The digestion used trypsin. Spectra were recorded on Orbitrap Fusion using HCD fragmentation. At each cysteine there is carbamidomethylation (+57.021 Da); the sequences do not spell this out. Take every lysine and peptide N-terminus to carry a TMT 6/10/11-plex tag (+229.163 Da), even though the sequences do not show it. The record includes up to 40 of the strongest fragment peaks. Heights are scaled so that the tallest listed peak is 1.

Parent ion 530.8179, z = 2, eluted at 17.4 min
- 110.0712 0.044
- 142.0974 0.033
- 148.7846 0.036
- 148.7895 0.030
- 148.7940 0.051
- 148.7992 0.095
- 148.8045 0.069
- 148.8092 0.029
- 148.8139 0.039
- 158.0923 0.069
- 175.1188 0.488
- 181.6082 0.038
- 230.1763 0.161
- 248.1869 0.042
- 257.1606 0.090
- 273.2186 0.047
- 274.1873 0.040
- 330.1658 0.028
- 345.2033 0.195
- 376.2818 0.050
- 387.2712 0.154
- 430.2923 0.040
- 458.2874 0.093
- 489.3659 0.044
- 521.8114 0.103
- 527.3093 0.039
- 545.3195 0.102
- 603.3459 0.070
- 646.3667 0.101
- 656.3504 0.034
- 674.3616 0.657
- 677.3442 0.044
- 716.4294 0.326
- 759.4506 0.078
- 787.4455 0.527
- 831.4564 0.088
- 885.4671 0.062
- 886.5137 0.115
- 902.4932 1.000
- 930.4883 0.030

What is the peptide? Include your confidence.
DISELVR, 99%

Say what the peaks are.
- y1, 175.1188
- y2, 274.1873
- y3, 387.2712
- y5, 603.3459
- y6, 716.4294
- b1, 345.2033
- b2, 458.2874
- b3, 545.3195
- b4, 674.3616
- b5, 787.4455
- b6, 886.5137
- y1-NH3, 158.0923
- y2-NH3, 257.1606
- b3-H2O, 527.3093
- b4-H2O, 656.3504
- a2, 430.2923
- a4, 646.3667
- a5, 759.4506
- prec-H2O²⁺, 521.8114
- ISE internal, 330.1658

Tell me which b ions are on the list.
b1, b2, b3, b4, b5 and b6.

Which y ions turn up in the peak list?
y1, y2, y3, y5 and y6.